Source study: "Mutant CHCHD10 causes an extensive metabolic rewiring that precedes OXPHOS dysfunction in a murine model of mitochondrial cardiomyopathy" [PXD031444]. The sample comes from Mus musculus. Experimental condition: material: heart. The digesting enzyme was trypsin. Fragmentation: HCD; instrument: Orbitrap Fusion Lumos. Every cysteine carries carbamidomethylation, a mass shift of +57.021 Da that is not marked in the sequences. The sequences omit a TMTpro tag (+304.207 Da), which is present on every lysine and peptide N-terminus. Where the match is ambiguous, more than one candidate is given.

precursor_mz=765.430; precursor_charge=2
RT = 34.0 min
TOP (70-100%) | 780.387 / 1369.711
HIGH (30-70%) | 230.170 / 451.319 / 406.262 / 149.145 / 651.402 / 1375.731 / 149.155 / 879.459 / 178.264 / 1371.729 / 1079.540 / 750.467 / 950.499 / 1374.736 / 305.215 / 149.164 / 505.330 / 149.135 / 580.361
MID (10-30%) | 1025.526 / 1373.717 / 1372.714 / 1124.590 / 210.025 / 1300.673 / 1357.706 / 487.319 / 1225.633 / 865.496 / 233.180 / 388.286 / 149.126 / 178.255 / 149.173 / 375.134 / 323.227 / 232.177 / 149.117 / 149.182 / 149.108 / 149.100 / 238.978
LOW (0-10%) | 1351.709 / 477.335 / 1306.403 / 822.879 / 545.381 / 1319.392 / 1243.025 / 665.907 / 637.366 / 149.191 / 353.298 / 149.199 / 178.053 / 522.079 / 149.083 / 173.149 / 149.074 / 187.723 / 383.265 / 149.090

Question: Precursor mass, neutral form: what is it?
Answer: Mass (neutral) 1528.845 Da, computed as (m/z − 1.00728) × 2.

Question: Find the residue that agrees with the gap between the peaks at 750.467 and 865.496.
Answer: A residue mass of 115.027, that of aspartate (D), matches the observed gap of 115.029.

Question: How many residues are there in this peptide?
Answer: Length: 8 residues.

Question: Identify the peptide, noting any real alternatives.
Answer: TVCDVAEK [secure, 99%]

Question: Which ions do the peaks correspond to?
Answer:
780.387  b4
451.319  y1
406.262  b1
651.402  y3
879.459  b5
1079.540  b7
750.467  y4
950.499  b6
305.215  cleaved tag
505.330  b2
580.361  y2
1025.526  y6
1124.590  y7
487.319  b2-H2O
865.496  y5
375.134  internal VCD
477.335  a2
637.366  a3

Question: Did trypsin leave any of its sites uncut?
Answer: Count: 0.